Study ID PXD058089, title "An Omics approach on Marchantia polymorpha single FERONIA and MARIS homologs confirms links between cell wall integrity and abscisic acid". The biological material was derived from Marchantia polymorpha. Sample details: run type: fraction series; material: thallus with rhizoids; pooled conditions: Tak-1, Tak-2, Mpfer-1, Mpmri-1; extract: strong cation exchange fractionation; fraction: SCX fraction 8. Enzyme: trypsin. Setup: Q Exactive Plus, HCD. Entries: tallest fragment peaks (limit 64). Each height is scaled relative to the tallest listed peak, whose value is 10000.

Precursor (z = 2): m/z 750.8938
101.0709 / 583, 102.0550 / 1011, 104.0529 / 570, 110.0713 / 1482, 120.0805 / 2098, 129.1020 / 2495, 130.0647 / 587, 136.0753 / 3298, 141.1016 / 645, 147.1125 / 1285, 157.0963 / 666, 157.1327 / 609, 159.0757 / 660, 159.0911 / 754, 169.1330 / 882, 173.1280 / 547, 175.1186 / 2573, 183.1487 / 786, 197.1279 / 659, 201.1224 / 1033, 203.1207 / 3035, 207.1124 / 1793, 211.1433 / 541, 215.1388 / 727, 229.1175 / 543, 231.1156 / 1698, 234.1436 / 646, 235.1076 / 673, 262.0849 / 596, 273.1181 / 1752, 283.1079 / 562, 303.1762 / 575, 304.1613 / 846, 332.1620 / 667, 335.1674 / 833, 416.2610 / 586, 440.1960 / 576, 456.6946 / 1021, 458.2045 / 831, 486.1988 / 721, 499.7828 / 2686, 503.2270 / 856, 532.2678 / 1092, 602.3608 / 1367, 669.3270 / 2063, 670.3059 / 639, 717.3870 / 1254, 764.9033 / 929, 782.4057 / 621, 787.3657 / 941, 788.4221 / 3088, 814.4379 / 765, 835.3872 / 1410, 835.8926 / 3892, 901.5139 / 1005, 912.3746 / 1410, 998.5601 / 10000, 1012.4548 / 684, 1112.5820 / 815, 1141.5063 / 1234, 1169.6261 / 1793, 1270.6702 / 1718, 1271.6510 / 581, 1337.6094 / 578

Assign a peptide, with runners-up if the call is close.
MVTGNPIADSVLQR, very strong, 99%

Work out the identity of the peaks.
175.1186 y1, 303.1762 y2, 416.2610 y3, 602.3608 y5, 717.3870 y6, 788.4221 y7, 901.5139 y8, 998.5601 y9, 499.7828 y9^2+, 1169.6261 y11, 1270.6702 y12, 231.1156 b2, 332.1620 b3, 503.2270 b5, 486.1988 b5-NH3, 203.1207 a2, 159.0757 internal TG, 173.1280 internal VT-CO, 183.1487 internal PI-CO, 201.1224 internal VT, 211.1433 internal PI, 273.1181 internal TGN, 101.0709 Imm-Q, 104.0529 Imm-M

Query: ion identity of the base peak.
Peak at m/z 998.5601, assigned y9: the last 9 residues (PIADSVLQR), charge 1+.

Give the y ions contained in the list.
y1, y2, y3, y5, y6, y7, y8, y9, y11 and y12.

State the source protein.
non-specific serine/threonine protein kinase (AXG93_725s1170, A0A176WDV6), residues 11 to 24.

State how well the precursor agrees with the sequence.
Error in ppm: -2.4 (calculated m/z 750.8956).